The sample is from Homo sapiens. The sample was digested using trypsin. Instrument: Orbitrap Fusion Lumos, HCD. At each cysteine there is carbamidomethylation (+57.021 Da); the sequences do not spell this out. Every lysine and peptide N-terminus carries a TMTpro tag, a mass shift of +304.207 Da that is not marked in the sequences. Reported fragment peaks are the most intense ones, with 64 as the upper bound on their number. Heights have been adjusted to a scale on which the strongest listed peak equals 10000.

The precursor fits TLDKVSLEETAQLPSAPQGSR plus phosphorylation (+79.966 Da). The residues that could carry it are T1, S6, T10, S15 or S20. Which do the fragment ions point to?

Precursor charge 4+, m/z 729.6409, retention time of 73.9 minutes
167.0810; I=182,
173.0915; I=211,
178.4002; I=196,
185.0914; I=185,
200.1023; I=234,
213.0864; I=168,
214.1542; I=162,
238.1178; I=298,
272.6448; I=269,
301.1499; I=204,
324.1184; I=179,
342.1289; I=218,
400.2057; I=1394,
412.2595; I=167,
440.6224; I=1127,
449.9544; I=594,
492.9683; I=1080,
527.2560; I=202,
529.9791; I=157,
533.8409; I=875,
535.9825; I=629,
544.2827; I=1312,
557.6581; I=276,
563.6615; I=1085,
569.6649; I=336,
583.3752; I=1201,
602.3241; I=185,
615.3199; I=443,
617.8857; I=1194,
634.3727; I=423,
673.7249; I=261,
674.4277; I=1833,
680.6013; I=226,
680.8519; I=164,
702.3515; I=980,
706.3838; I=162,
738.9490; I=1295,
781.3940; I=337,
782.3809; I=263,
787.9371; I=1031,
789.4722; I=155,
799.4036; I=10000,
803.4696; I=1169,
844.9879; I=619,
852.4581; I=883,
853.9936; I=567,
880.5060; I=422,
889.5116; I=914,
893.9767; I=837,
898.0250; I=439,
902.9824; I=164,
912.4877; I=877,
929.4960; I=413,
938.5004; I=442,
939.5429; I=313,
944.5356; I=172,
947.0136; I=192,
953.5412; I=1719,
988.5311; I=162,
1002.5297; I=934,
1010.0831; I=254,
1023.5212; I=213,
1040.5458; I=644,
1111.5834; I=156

Fits S6, not T10: b8++ at 787.9371 and b9++ at 852.4581. Agreement with b4++ at 533.8409, b5++ at 583.3752 and b3 at 634.3727 is found for S6 but not for T1. A modification at S6 accounts for y8++ at 400.2057, b8++ at 787.9371 and y8 at 799.4036, whereas one at S15 does not. The location is S6: TLDKVS[+79.9663]LEETAQLPSAPQGSR.

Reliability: 99%
Marked peaks: 544.28 [y5] | 272.64 [y5++] | 615.32 [y6] | 702.35 [y7] | 799.40 [y8] | 400.21 [y8++] | 912.49 [y9] | 1040.55 [y10] | 1111.58 [y11] | 634.37 [b3] | 533.84 [b4++] | 583.38 [b5++] | 787.94 [b8++] | 852.46 [b9++] | 902.98 [b10++] | 938.50 [b11++] | 1002.53 [b12++] | 527.26 [y5-NH3] | 781.39 [y8-H2O] | 782.38 [y8-NH3] | 1023.52 [y10-NH3] | 617.89 [b6-H3PO4++] | 674.43 [b7-H3PO4++] | 738.95 [b8-H3PO4++] | 803.47 [b9-H3PO4++] | 853.99 [b10-H3PO4++] | 893.98 [b10-H2O++] | 889.51 [b11-H3PO4++] | 929.50 [b11-H2O++] | 953.54 [b12-H3PO4++] | 1010.08 [b13-H3PO4++] | 167.08 [internal PS-H2O] | 173.09 [internal TA] | 185.09 [internal PS] | 200.10 [internal AQ] | 301.15 [internal TAQ]